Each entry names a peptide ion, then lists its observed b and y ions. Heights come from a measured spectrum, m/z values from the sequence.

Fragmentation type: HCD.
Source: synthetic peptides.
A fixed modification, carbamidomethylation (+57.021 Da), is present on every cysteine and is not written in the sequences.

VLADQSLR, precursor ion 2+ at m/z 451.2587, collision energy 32
> mz=802.4418 | h=21.0 | assignment=y7+
> mz=689.3577 | h=100.0 | assignment=y6+
> mz=618.3206 | h=20.0 | assignment=y5+
> mz=503.2936 | h=25.0 | assignment=y4+
> mz=375.2350 | h=4.0 | assignment=y3+
> mz=288.2030 | h=4.0 | assignment=y2+
> mz=213.1598 | h=15.0 | assignment=b2+
> mz=175.1190 | h=6.0 | assignment=y1+

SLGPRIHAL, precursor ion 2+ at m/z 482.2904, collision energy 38
> mz=876.5414 | h=3.0 | assignment=y8+
> mz=832.4788 | h=3.0 | assignment=b8+
> mz=763.4573 | h=100.0 | assignment=y7+
> mz=761.4417 | h=34.0 | assignment=b7+
> mz=706.4359 | h=20.0 | assignment=y6+
> mz=624.3828 | h=40.0 | assignment=b6+
> mz=609.3831 | h=2.0 | assignment=y5+
> mz=511.2987 | h=40.0 | assignment=b5+
> mz=453.2820 | h=4.0 | assignment=y4+
> mz=438.7743 | h=4.0 | assignment=y8++
> mz=416.7430 | h=4.0 | assignment=b8++
> mz=382.2323 | h=9.0 | assignment=y7++
> mz=381.2245 | h=27.0 | assignment=b7++
> mz=353.7216 | h=4.0 | assignment=y6++
> mz=340.1979 | h=15.0 | assignment=y3+
> mz=258.1448 | h=5.0 | assignment=b3+
> mz=203.1390 | h=19.0 | assignment=y2+
> mz=201.1234 | h=27.0 | assignment=b2+
> mz=132.1019 | h=33.0 | assignment=y1+

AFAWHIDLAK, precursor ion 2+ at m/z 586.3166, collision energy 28
> mz=1100.5887 | h=3.0 | assignment=y9+
> mz=1025.5204 | h=19.0 | assignment=b9+
> mz=953.5203 | h=73.0 | assignment=y8+
> mz=882.4832 | h=53.0 | assignment=y7+
> mz=841.3992 | h=23.0 | assignment=b7+
> mz=726.3722 | h=11.0 | assignment=b6+
> mz=696.4039 | h=95.0 | assignment=y6+
> mz=613.2881 | h=17.0 | assignment=b5+
> mz=559.3450 | h=37.0 | assignment=y5+
> mz=550.7980 | h=52.0 | assignment=y9++
> mz=477.2638 | h=100.0 | assignment=y8++
> mz=476.2292 | h=9.0 | assignment=b4+
> mz=446.2609 | h=19.0 | assignment=y4+
> mz=441.7452 | h=51.0 | assignment=y7++
> mz=348.7056 | h=18.0 | assignment=y6++
> mz=331.2340 | h=28.0 | assignment=y3+
> mz=290.1499 | h=42.0 | assignment=b3+
> mz=219.1128 | h=75.0 | assignment=b2+
> mz=218.1499 | h=20.0 | assignment=y2+
> mz=147.1128 | h=44.0 | assignment=y1+

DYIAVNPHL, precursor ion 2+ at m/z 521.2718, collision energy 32
> mz=763.4461 | h=41.0 | assignment=y7+
> mz=650.3621 | h=100.0 | assignment=y6+
> mz=579.3250 | h=38.0 | assignment=y5+
> mz=480.2565 | h=17.0 | assignment=y4+
> mz=463.2187 | h=9.0 | assignment=b4+
> mz=455.7245 | h=2.0 | assignment=b8++
> mz=392.1816 | h=19.0 | assignment=b3+
> mz=366.2136 | h=95.0 | assignment=y3+
> mz=279.0975 | h=78.0 | assignment=b2+
> mz=269.1608 | h=61.0 | assignment=y2+
> mz=132.1019 | h=2.0 | assignment=y1+

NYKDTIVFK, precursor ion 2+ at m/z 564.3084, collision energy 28
> mz=981.5040 | h=18.0 | assignment=b8+
> mz=850.5033 | h=54.0 | assignment=y7+
> mz=834.4356 | h=32.0 | assignment=b7+
> mz=735.3672 | h=13.0 | assignment=b6+
> mz=722.4083 | h=52.0 | assignment=y6+
> mz=607.3813 | h=25.0 | assignment=y5+
> mz=521.2354 | h=16.0 | assignment=b4+
> mz=507.2870 | h=44.0 | assignment=y8++
> mz=425.7553 | h=21.0 | assignment=y7++
> mz=393.2496 | h=20.0 | assignment=y3+
> mz=294.1812 | h=82.0 | assignment=y2+
> mz=278.1135 | h=23.0 | assignment=b2+
> mz=147.1128 | h=100.0 | assignment=y1+

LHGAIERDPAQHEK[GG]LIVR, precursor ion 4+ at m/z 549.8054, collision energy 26
> mz=871.5359 | h=3.0 | assignment=y6+
> mz=742.4934 | h=4.0 | assignment=y5+
> mz=695.0434 | h=11.0 | assignment=y17+++
> mz=663.3391 | h=2.0 | assignment=b12++
> mz=652.8753 | h=20.0 | assignment=y10++
> mz=649.3571 | h=100.0 | assignment=y16+++
> mz=630.3499 | h=4.0 | assignment=y15+++
> mz=606.6709 | h=1.0 | assignment=y14+++
> mz=594.8096 | h=4.0 | assignment=b11++
> mz=566.2886 | h=1.0 | assignment=b14+++
> mz=525.9620 | h=2.0 | assignment=y12+++
> mz=504.8011 | h=2.0 | assignment=y7++
> mz=500.3555 | h=2.0 | assignment=y4+
> mz=485.5760 | h=4.0 | assignment=b13+++
> mz=446.7354 | h=5.0 | assignment=b8++
> mz=442.5618 | h=2.0 | assignment=b12+++
> mz=436.2716 | h=3.0 | assignment=y6++
> mz=387.2714 | h=1.0 | assignment=y3+
> mz=308.1717 | h=1.0 | assignment=b3+
> mz=274.1874 | h=1.0 | assignment=y2+
> mz=251.1503 | h=29.0 | assignment=b2+
> mz=175.1190 | h=3.0 | assignment=y1+

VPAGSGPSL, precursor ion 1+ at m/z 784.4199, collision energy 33
> mz=685.3515 | h=100.0 | assignment=y8+
> mz=653.3253 | h=8.0 | assignment=b8+
> mz=588.2988 | h=9.0 | assignment=y7+
> mz=566.2933 | h=2.0 | assignment=b7+
> mz=517.2617 | h=26.0 | assignment=y6+
> mz=469.2405 | h=24.0 | assignment=b6+
> mz=460.2402 | h=12.0 | assignment=y5+
> mz=412.2191 | h=20.0 | assignment=b5+
> mz=373.2082 | h=31.0 | assignment=y4+
> mz=325.1870 | h=16.0 | assignment=b4+
> mz=316.1867 | h=62.0 | assignment=y3+
> mz=268.1656 | h=7.0 | assignment=b3+
> mz=219.1339 | h=7.0 | assignment=y2+
> mz=197.1284 | h=22.0 | assignment=b2+

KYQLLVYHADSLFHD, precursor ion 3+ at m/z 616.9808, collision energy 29
> mz=1203.5430 | h=5.3 | assignment=y10+
> mz=1104.4745 | h=15.8 | assignment=y9+
> mz=941.4112 | h=22.8 | assignment=y8+
> mz=908.5240 | h=31.6 | assignment=b7+
> mz=860.9201 | h=42.1 | assignment=y14++
> mz=804.3522 | h=52.7 | assignment=y7+
> mz=789.9194 | h=22.8 | assignment=b13++
> mz=779.3884 | h=33.4 | assignment=y13++
> mz=745.4607 | h=22.8 | assignment=b6+
> mz=733.3151 | h=29.8 | assignment=y6+
> mz=716.3852 | h=33.4 | assignment=b12++
> mz=715.3591 | h=17.5 | assignment=y12++
> mz=659.8431 | h=24.6 | assignment=b11++
> mz=658.8171 | h=17.5 | assignment=y11++
> mz=646.3923 | h=12.3 | assignment=b5+
> mz=618.2882 | h=19.3 | assignment=y5+
> mz=616.3271 | h=100.0 | assignment=b10++
> mz=602.2751 | h=12.3 | assignment=y10++
> mz=558.8137 | h=14.0 | assignment=b9++
> mz=552.7409 | h=19.3 | assignment=y9++
> mz=533.3082 | h=10.5 | assignment=b4+
> mz=523.2951 | h=26.3 | assignment=b8++
> mz=471.2092 | h=49.1 | assignment=y8++
> mz=420.2242 | h=5.3 | assignment=b3+
> mz=418.1721 | h=21.1 | assignment=y3+
> mz=292.1656 | h=12.3 | assignment=b2+
> mz=271.1037 | h=82.5 | assignment=y2+
> mz=134.0448 | h=26.3 | assignment=y1+

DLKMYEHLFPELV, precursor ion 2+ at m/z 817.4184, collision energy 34
> mz=1403.6664 | h=7.0 | assignment=b11+
> mz=1277.6234 | h=7.0 | assignment=y10+
> mz=1177.5710 | h=67.0 | assignment=b9+
> mz=1146.5830 | h=6.0 | assignment=y9+
> mz=1030.5027 | h=35.0 | assignment=b8+
> mz=983.5197 | h=2.0 | assignment=y8+
> mz=917.4186 | h=17.0 | assignment=b7+
> mz=854.4771 | h=6.0 | assignment=y7+
> mz=780.3597 | h=9.0 | assignment=b6+
> mz=759.9049 | h=2.0 | assignment=y12++
> mz=758.8788 | h=14.0 | assignment=b12++
> mz=703.3629 | h=5.0 | assignment=y11++
> mz=702.3369 | h=45.0 | assignment=b11++
> mz=651.3171 | h=7.0 | assignment=b5+
> mz=637.8156 | h=5.0 | assignment=b10++
> mz=604.3341 | h=21.0 | assignment=y5+
> mz=589.2892 | h=26.0 | assignment=b9++
> mz=515.7549 | h=25.0 | assignment=b8++
> mz=488.2537 | h=19.0 | assignment=b4+
> mz=459.2129 | h=32.0 | assignment=b7++
> mz=457.2657 | h=100.0 | assignment=y4+
> mz=360.2129 | h=4.0 | assignment=y3+
> mz=357.2133 | h=7.0 | assignment=b3+
> mz=231.1703 | h=44.0 | assignment=y2+
> mz=229.1183 | h=9.0 | assignment=b2+
> mz=118.0863 | h=10.0 | assignment=y1+